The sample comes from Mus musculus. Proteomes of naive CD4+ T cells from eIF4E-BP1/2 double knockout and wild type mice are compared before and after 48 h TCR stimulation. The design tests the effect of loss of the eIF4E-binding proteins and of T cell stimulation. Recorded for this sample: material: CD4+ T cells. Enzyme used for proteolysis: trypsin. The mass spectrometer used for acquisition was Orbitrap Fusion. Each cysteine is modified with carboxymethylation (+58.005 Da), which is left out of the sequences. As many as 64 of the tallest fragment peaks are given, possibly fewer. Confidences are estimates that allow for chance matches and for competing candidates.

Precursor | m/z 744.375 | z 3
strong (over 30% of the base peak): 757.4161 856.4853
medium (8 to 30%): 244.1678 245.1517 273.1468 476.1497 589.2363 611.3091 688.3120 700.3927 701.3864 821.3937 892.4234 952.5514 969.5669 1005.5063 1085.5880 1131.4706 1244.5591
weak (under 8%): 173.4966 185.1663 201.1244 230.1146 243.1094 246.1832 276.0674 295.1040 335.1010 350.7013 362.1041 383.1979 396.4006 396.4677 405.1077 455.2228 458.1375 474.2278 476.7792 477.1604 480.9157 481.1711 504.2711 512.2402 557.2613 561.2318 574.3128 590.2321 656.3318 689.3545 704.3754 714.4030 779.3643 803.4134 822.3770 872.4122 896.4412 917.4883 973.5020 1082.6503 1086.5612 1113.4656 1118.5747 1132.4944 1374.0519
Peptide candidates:
#1 GGCEAIVDTGTSLLVGPVEEVK - 99%
Theoretical neutral mass: 2230.1039 Da
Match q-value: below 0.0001
Neutral mass: 2230.103 Da
Fragment matches: {"201.1244": "internal-SL", "246.1832": "y2", "276.0674": "b3", "350.7013": "y6²⁺", "362.1041": "internal-CEA", "383.1979": "internal-GPVE", "405.1077": "b4", "458.1375": "b5-H2O", "476.1497": "b5", "476.7792": "y9-NH3²⁺", "504.2711": "y4", "589.2363": "b6", "700.3927": "y6", "757.4161": "y7", "856.4853": "y8", "952.5514": "y9-NH3", "969.5669": "y9", "1082.6503": "y10", "1131.4706": "b12-H2O", "1244.5591": "b13-H2O"}